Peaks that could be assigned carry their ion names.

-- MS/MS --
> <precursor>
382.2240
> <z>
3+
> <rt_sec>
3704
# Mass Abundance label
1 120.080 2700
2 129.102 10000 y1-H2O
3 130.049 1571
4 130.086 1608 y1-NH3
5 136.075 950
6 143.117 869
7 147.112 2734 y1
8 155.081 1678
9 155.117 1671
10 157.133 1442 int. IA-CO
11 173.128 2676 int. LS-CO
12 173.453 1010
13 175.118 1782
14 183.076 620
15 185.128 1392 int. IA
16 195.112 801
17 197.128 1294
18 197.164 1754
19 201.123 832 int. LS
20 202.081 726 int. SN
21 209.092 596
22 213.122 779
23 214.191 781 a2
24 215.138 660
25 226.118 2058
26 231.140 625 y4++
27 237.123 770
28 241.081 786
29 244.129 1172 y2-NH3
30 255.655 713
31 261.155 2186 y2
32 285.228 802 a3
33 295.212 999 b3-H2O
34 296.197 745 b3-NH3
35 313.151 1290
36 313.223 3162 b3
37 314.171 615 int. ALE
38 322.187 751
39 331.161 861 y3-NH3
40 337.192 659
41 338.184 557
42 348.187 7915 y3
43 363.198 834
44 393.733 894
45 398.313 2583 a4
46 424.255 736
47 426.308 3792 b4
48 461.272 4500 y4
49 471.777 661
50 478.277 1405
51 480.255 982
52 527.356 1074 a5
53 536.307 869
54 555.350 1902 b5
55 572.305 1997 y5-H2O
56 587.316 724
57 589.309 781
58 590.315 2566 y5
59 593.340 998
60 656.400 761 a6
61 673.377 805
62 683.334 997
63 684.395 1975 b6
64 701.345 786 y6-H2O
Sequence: KIALEELSNK
Confidence in the match: 0.99
Modified residues: none
Elemental formula: C50H89N13O17
Error: +0.2 ppm
Matched intensity: 63%
Bonds covered: 7 of 9
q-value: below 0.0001
Order not shown by the fragments: K1-A3

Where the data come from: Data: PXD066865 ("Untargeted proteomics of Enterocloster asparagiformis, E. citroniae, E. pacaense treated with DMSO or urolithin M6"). Proteins were cut into peptides with trypsin. Which instrument? Orbitrap Fusion.